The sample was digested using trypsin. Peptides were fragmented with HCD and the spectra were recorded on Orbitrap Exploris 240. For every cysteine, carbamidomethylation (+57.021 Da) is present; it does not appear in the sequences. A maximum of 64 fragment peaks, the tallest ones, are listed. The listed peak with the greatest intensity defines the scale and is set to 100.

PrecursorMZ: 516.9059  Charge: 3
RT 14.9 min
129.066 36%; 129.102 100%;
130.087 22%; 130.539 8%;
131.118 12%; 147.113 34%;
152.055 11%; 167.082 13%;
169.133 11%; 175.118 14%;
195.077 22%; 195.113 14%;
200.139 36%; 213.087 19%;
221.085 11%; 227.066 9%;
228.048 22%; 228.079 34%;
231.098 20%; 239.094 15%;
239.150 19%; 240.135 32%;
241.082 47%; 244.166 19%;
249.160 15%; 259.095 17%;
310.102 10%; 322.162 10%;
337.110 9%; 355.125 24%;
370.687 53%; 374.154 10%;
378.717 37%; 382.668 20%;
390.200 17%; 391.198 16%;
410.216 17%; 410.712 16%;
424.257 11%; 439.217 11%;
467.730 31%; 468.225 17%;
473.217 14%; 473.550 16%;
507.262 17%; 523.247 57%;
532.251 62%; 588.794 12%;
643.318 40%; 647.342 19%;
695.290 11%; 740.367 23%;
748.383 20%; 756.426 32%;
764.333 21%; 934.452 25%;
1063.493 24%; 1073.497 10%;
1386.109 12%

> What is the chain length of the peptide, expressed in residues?
14 residues in total.

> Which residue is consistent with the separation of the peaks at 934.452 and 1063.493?
Spacing 129.041 -> glutamate (E), residue mass 129.043.

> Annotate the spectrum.
ion	m/z
y1	147.11
y4	390.20
y6	647.34
y7	748.38
y8 2+	410.22
y9	934.45
y9 2+	467.73
y10	1063.49
y10 2+	532.25
y11 2+	588.79
b2	259.10
y1-H2O	129.10
y1-NH3	130.09
y10-H2O 2+	523.25
b2-H2O	241.08
b3-H2O	355.13
a2	231.10

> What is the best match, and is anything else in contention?
  EENIEDATEKGGEK, 99%

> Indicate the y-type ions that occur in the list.
y1, y4, y6, y7, y8, y9, y10 and y11.